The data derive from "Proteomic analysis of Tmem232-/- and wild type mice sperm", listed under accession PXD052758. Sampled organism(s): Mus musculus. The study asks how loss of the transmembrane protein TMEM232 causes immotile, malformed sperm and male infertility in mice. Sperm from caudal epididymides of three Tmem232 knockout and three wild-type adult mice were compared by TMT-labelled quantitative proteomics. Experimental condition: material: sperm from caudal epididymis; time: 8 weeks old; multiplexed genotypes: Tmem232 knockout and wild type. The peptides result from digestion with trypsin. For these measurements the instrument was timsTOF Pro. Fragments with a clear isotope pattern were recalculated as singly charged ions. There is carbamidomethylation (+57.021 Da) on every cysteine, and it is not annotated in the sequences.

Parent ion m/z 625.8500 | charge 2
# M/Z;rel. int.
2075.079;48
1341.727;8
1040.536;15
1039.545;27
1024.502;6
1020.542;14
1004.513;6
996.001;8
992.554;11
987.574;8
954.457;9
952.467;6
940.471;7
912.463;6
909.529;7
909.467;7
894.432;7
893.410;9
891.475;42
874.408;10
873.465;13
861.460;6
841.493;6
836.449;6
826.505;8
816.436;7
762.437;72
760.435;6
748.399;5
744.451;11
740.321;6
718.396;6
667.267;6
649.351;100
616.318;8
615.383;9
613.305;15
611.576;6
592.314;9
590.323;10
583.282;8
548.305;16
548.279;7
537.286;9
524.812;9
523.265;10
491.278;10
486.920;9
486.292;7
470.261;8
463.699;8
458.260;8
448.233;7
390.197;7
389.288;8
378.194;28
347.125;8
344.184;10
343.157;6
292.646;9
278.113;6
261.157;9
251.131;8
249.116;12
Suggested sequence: VLFELTGLSGSK (0.99)
Mods: none
Precursor mass error: -5.1 ppm
Explained intensity: 39%
Fragment annotation: y4 at 378.19, y5 +L at 491.28, y6 +G at 548.31, y7 +T at 649.35, y8 +L at 762.44, y9 +E at 891.48, b7 at 760.44, y9-H2O at 873.47, y10-H2O at 1020.54, internal ELT at 344.18